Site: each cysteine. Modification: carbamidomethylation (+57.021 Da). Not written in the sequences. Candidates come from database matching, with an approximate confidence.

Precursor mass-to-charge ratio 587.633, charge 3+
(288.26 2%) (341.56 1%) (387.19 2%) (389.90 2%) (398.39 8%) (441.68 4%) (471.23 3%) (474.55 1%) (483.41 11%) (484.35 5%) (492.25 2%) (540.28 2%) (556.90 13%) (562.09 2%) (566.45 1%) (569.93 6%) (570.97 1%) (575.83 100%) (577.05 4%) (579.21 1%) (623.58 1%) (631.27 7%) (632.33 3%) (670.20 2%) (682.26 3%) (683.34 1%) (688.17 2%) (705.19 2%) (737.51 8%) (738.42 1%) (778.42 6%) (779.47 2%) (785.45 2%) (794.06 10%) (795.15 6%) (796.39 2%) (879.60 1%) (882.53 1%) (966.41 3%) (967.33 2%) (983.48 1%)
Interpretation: HTNESLISTFDEVLR
Conf.: high
Mods: none | Molecular formula: C76H121N21O27 | Monoisotopic mass: 1759.8741 Da | Backbone bonds with an ion: 8 of 14 | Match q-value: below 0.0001 | Neutral mass: 1759.877 Da | Stretches of unproven order: H1-L6, D11-E12
Peak labels:
(288.26 2%)[y2] (341.56 1%)[?] (387.19 2%)[y3] (389.90 2%)[?] (398.39 8%)[b7(2+)] (441.68 4%)[b8(2+)] (471.23 3%)[?] (474.55 1%)[?] (483.41 11%)[b9-H2O(2+) or y8(2+)] (484.35 5%)[?] (492.25 2%)[?] (540.28 2%)[y9(2+)] (556.90 13%)[b10-H2O(2+)] (562.09 2%)[?] (566.45 1%)[?] (569.93 6%)[?] (570.97 1%)[?] (575.83 100%)[?] (577.05 4%)[?] (579.21 1%)[?] (623.58 1%)[?] (631.27 7%)[y5] (632.33 3%)[y5 13C] (670.20 2%)[?] (682.26 3%)[b6] (683.34 1%)[b6 13C] (688.17 2%)[?] (705.19 2%)[?] (737.51 8%)[b13(2+)] (738.42 1%)[?] (778.42 6%)[y6] (779.47 2%)[y6 13C] (785.45 2%)[?] (794.06 10%)[b14(2+)] (795.15 6%)[?] (796.39 2%)[?] (879.60 1%)[?] (882.53 1%)[?] (966.41 3%)[y8] (967.33 2%)[y8 13C] (983.48 1%)[?]

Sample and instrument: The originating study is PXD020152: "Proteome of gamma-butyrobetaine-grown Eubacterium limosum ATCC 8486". The biological material was derived from Eubacterium limosum. Experimental condition: strain: ATCC 8486; genome: CP019962.1; material: cells; treatment: gamma-butyrobetaine as growth substrate; dose: 50 mM; medium: defined anaerobic low salt medium. Proteins were cut into peptides with trypsin. The instrument was Orbitrap Fusion. Fragments were measured at unit resolution, so match them within 0.5 m/z.